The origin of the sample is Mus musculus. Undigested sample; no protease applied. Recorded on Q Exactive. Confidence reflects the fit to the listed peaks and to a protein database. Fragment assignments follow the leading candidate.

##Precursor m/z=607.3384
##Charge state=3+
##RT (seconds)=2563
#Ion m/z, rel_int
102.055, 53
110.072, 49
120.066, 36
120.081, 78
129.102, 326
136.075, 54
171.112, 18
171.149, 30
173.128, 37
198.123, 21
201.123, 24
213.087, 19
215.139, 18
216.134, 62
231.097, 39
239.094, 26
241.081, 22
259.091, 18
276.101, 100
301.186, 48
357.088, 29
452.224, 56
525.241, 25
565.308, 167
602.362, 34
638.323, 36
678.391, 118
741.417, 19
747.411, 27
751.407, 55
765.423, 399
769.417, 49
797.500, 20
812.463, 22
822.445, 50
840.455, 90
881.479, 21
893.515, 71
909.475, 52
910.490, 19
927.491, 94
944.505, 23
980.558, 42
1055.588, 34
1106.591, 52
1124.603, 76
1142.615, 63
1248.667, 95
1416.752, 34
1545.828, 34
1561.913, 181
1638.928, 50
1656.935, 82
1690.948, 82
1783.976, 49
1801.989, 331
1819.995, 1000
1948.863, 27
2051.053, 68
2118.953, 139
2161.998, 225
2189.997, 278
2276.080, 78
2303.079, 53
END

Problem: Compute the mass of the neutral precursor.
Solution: Neutral mass = 3 × (m/z − 1.00728) = 1818.993 Da.

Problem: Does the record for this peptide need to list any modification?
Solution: No modification to report.

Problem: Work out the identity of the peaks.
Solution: 102.055 a1; 136.075 Y immonium; 231.097 a2; 241.081 b2-H2O; 259.091 b2; 452.224 y3; 525.241 b5-H2O; 565.308 y4; 638.323 b6-H2O; 678.391 y5; 747.411 y6-H2O; 751.407 b7-H2O; 765.423 y6; 769.417 b7; 812.463 a8; 822.445 b8-H2O; 840.455 b8; 893.515 y7; 909.475 b9-H2O; 927.491 b9; 980.558 y8; 1055.588 b10; 1124.603 b11-H2O; 1142.615 b11; 1561.913 y14; 1638.928 b15; 1690.948 y15; 1819.995 parent

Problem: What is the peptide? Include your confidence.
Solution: EEGARLLASKSLLNRY
Certainty: 99%